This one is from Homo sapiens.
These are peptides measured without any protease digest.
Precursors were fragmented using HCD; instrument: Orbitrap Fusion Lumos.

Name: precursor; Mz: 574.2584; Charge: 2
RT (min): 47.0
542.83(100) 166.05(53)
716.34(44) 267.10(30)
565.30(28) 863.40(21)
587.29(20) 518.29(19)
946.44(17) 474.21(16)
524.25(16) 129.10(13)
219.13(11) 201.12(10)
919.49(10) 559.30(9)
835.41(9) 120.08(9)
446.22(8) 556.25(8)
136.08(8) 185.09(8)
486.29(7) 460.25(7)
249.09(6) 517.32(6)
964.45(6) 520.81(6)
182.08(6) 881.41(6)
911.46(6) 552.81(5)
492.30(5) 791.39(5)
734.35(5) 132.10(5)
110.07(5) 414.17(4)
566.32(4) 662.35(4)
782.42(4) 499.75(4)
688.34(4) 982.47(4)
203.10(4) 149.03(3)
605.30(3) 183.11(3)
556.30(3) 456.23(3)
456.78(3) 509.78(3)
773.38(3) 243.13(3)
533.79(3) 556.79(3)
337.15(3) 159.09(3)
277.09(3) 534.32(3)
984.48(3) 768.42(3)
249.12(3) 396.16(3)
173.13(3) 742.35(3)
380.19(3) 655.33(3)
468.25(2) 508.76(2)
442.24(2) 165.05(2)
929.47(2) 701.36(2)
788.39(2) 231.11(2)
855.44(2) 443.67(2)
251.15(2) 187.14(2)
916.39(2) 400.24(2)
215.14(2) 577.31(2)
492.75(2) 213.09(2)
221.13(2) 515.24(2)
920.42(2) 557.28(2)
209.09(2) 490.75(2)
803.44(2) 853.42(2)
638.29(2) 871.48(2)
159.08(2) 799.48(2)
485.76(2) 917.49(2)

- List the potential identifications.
  EPQHLEFTM(ox)
Probability: 99%

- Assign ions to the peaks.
  110.07	H immonium
120.08	F immonium
166.05	y1
203.10	y2-CH4SO
209.09	b2-H2O
249.09	y2-H2O
267.10	y2
337.15	b3-H2O
380.19	HLE internal
396.16	y3-H2O
414.17	y3
474.21	b4-H2O
577.31	a5
587.29	b5-H2O
605.30	b5
638.29	y5-H2O
716.34	b6-H2O
734.35	b6
853.42	a7
863.40	b7-H2O
881.41	b7
964.45	b8-H2O
982.47	b8
Likely interfering peptide: EVKEKWESL, 2+, precursor 574.30. Ions: y1 132.10, y2 219.13, y5 662.35, y6 791.39, y7 919.49, b7 929.47